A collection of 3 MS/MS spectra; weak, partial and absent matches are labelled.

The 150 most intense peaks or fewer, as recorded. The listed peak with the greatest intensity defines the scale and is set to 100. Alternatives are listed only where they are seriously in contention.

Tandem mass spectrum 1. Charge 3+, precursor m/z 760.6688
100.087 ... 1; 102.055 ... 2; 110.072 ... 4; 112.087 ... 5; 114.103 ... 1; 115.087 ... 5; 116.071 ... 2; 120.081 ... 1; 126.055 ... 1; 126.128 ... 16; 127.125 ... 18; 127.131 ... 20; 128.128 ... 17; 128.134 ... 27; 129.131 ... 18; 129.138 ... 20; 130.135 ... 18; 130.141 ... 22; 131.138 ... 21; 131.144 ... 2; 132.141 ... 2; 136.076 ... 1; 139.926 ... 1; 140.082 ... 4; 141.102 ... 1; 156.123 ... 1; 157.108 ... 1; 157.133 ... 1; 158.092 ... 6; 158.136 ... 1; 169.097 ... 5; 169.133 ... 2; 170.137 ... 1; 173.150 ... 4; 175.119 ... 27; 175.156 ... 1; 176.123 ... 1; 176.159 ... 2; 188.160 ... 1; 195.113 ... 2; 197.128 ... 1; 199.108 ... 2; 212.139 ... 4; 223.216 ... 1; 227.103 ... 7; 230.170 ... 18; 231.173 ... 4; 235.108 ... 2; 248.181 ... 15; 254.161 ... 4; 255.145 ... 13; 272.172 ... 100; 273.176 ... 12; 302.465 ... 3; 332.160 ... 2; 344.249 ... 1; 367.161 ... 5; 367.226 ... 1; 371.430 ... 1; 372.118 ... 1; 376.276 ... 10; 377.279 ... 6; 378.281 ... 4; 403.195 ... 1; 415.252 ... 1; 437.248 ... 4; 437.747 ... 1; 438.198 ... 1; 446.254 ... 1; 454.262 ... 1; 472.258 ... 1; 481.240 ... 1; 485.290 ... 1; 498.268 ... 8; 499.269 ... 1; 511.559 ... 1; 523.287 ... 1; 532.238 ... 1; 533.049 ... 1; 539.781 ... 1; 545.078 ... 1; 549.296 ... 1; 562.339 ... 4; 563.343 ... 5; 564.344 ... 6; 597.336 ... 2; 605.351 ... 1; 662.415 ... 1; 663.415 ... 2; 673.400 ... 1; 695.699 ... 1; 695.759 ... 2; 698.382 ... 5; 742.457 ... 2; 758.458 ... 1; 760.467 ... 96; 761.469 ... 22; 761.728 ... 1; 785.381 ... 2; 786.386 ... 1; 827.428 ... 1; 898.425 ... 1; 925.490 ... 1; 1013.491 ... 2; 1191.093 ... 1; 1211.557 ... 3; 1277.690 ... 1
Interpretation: unknown

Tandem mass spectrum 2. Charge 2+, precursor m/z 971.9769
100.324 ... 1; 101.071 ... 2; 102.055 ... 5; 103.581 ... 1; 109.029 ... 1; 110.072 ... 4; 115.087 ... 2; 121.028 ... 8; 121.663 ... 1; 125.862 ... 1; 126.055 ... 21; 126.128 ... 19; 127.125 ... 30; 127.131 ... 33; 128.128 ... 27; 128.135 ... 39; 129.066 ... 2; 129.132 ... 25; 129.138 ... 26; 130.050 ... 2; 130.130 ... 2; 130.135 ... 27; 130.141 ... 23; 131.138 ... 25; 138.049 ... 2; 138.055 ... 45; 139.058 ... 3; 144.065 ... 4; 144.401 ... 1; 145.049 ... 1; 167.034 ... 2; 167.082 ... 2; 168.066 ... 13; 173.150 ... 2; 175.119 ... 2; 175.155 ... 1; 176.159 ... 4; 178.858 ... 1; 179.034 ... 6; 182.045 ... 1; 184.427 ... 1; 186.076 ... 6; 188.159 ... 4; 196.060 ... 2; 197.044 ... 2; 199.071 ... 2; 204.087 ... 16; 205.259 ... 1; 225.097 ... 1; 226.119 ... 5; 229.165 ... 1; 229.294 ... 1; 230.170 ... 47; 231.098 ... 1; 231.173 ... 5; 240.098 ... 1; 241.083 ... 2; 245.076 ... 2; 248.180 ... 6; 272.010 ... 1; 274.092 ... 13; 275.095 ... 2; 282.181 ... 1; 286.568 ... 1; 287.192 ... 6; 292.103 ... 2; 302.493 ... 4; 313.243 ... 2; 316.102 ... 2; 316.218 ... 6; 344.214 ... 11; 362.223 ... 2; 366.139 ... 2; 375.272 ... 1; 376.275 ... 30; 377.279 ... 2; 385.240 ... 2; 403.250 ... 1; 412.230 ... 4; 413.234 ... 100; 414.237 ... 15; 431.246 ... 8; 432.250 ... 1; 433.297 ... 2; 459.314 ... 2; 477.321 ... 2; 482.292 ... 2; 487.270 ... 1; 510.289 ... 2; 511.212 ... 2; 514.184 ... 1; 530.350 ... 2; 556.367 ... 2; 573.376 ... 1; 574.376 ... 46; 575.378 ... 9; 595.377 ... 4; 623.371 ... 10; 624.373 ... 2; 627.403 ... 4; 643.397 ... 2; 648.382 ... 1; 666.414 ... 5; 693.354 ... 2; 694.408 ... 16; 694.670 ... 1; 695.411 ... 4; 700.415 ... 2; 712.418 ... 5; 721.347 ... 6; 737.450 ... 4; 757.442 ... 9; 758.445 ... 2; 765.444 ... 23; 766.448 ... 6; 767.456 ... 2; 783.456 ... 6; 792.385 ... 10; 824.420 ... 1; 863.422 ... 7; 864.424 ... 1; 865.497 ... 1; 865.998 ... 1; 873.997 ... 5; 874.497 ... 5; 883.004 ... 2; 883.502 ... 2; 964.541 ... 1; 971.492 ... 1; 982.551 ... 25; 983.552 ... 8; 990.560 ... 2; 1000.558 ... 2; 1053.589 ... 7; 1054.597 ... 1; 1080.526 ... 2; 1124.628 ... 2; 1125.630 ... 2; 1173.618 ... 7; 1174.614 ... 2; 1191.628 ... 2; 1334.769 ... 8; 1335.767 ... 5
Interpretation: [+229.1629]-GGS[+79.9663]PLAAPQGGS[+79.9663]PTK[+229.1629]
Match confidence: 0.99
Chemical formula: C72[13C]8H135N19[15N]2O30P2
Labelled peaks: y1 at 376.275; y2 at 477.321; y3 at 574.376; y8 at 1080.526; b1 at 287.192; b2 at 344.214; b3 at 511.212; b5 at 721.347; b6 at 792.385; b7 at 863.422; y2-18 at 459.314; y3-18 at 556.367; y4-98 at 643.397; y5-98 at 700.415; y6-98 at 757.442; y8-98 at 982.551; y9-98 at 1053.589; y10-98 at 1124.628; y12-98 at 1334.769; b3-98 at 413.234; b4-98 at 510.289; b5-98 at 623.371; b6-98 at 694.408; b7-98 at 765.444; b9-98 at 990.560; a2 at 316.218; a5 at 693.354; int. PQ at 226.119; int. PLA at 282.181; Q immonium at 101.071; whole tag at 230.170; tag reporter at 126.128; tag reporter at 127.125; tag reporter at 127.131; tag reporter at 128.128; tag reporter at 128.135; tag reporter at 129.132; tag reporter at 129.138; tag reporter at 130.130; tag reporter at 130.135; tag reporter at 130.141; tag reporter at 131.138; whole tag isotope at 231.173; y1 isotope at 377.279; b3-98 isotope at 414.237; y3 isotope at 575.378; b5-98 isotope at 624.373; b6-98 isotope at 695.411; y6-98 isotope at 758.445; b7-98 isotope at 766.448; b7-98 2nd isotope at 767.456; b7 isotope at 864.424; y8-98 isotope at 983.552; y9-98 isotope at 1054.597; y10-98 isotope at 1125.630; y12-98 isotope at 1335.767

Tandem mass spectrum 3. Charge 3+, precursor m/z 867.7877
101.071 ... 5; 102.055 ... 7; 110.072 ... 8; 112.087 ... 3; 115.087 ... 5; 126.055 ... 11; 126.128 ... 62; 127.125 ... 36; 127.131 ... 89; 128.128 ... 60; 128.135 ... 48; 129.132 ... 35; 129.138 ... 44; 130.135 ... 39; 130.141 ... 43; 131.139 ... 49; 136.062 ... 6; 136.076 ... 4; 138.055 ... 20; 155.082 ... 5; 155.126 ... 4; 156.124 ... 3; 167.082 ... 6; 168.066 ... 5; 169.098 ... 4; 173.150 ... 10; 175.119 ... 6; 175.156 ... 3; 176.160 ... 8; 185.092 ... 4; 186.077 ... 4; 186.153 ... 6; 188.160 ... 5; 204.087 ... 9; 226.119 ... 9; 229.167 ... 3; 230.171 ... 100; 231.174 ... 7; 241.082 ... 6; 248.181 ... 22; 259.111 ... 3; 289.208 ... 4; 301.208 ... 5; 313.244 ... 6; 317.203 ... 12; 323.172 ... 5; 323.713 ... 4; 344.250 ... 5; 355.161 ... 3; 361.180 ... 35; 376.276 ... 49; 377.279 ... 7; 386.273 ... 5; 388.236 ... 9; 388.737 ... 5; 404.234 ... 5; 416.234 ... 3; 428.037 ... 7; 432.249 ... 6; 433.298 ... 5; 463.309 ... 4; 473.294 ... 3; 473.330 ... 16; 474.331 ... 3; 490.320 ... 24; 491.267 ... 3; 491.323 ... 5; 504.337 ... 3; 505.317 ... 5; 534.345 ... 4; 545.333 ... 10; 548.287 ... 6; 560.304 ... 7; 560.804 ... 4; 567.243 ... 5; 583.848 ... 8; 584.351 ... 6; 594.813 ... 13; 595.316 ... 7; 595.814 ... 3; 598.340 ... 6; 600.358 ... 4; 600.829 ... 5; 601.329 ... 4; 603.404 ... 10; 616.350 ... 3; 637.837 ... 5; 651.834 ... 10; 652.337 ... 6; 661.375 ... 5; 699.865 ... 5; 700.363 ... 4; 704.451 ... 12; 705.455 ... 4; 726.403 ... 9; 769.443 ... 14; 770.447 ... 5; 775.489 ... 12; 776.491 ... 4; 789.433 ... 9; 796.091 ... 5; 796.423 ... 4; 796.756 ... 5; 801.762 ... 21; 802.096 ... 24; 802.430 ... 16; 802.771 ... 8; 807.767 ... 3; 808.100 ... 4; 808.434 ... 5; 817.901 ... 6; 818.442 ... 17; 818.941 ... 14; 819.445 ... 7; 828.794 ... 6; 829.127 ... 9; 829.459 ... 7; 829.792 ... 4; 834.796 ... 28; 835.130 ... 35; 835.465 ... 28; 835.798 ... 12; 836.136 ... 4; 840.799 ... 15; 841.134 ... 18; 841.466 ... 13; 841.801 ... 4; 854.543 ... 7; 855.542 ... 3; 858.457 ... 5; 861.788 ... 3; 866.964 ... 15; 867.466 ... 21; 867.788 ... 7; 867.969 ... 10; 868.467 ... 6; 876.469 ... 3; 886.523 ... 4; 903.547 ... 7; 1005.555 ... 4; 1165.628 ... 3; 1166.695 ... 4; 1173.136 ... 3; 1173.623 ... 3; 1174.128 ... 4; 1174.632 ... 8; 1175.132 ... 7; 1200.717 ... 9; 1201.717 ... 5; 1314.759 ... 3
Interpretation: none found

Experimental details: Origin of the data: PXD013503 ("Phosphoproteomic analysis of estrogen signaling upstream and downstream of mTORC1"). Sample from Homo sapiens. Measured on Q Exactive.